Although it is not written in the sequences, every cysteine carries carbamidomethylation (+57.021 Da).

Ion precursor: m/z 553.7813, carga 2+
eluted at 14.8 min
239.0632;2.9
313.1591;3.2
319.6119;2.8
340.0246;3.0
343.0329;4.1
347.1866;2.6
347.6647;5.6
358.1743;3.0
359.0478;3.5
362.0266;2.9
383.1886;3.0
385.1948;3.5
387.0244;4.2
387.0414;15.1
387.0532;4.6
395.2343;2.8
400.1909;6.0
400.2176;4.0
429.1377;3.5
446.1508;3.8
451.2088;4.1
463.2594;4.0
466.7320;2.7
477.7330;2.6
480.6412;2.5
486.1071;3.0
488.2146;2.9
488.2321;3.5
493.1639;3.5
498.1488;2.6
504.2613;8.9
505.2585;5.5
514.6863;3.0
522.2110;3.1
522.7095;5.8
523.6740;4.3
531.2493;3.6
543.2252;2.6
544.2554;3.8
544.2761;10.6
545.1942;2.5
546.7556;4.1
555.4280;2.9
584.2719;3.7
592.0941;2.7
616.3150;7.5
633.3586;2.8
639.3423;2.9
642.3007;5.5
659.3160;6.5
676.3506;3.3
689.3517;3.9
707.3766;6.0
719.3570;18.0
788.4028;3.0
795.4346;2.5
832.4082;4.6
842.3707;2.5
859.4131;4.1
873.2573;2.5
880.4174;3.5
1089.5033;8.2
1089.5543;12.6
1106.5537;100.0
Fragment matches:
707.3766 → y6
400.1909 → b3
347.6647 → b6-H2O++
859.4131 → b7
689.3517 → y6-H2O
584.2719 → b5
395.2343 → y3
842.3707 → b7-NH3
Candidates, best first:
1. QRDPSQFTK (0.90)
Modifications: none; Formula: C47H75N15O16; Theoretical neutral mass: 1105.5516 Da; Bond coverage: 4 of 8; Protein's organism: Caulobacter vibrioides; Precursor neutral mass: 1105.548 Da; Order not fixed by the main ion series: Q1-D3, P4-S5, T8-K9

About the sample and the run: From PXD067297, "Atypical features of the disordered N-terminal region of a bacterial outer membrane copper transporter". Derived from Caulobacter vibrioides NA1000. Experimental condition: strain: NA1000; medium: PYE. Enzyme: trypsin. The spectra were recorded on timsTOF Pro.